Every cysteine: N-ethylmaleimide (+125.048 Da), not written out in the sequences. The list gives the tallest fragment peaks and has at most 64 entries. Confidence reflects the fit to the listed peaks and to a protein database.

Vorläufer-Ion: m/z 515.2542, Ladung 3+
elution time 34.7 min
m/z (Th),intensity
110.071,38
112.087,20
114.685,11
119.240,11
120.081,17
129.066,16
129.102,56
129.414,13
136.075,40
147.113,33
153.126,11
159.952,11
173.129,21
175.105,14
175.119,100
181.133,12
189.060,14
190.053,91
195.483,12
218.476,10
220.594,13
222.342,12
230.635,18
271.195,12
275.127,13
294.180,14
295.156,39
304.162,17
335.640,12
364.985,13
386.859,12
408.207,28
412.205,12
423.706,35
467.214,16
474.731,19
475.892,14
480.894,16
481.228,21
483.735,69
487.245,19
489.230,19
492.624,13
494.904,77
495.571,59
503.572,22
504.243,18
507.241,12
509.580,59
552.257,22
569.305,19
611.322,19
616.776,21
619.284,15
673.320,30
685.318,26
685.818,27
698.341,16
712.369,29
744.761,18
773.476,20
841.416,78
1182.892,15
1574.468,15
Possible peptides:
- [+42.0106]-RLEQEQEERER, favoured
Measured neutral mass: 1542.741 Da
Interpreted peaks: 175.119 = y1 | 509.580 = precursor-NH3³⁺ | 295.156 = y4²⁺ | 423.706 = y6²⁺ | 673.320 = y10²⁺ | 685.818 = b10²⁺ iso1 | 685.318 = b10²⁺ | 552.257 = y8²⁺ | 616.776 = y9²⁺ | 112.087 = imm. R-NH3 | 569.305 = b4 | 230.635 = y3²⁺ | 304.162 = y2 | 698.341 = b5

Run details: The origin of the sample is Drosophila melanogaster. Sample details: strain: S2R+; material: cells; genotype: control knockdown (lacZ dsRNA). The proteins had been digested by trypsin. These are HCD spectra acquired on Q Exactive Plus.